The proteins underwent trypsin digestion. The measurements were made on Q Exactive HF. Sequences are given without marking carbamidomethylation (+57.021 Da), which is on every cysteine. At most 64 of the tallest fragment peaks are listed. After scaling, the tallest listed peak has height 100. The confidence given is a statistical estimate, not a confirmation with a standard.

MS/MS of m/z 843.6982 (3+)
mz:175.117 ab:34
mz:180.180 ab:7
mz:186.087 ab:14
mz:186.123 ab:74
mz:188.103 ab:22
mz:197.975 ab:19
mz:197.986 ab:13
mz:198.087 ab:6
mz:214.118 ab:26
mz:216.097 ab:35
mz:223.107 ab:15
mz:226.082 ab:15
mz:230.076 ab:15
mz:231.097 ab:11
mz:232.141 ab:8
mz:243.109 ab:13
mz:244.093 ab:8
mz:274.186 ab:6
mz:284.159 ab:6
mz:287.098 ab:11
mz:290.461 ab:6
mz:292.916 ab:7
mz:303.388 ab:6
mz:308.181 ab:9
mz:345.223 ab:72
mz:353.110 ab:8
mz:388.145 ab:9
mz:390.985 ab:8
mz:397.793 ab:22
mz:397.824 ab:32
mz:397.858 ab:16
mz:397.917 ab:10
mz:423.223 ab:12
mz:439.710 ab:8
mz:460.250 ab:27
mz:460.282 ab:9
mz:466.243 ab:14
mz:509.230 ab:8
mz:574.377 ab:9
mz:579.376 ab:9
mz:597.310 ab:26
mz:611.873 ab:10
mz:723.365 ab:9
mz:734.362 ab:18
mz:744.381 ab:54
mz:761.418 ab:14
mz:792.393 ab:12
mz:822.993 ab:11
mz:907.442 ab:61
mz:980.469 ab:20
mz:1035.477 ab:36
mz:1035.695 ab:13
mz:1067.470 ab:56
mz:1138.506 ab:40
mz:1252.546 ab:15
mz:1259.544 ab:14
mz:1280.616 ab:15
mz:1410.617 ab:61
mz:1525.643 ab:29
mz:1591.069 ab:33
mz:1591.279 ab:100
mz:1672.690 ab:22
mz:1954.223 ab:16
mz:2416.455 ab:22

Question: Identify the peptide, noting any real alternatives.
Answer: NTNDGLNQFDGTNACYFHDLGR
Match confidence: high
Other possibilities: none

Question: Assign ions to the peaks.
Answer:
y1 175.117
internal-NA 186.087
a2 188.103
b2-H2O 198.087
b2 216.097
internal-ND 230.076
y2 232.141
internal-NQ 243.109
internal-NDG 287.098
y3 345.223
internal-TNDG 388.145
y4 460.250
y5 597.310
y6 744.381
y7 907.442
y8 1067.470
y9 1138.506
y10 1252.546
y12 1410.617
y13 1525.643

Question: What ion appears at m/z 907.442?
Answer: The peak at m/z 907.442 belongs to y7, i.e. the last 7 residues (YFHDLGR), charge 1+.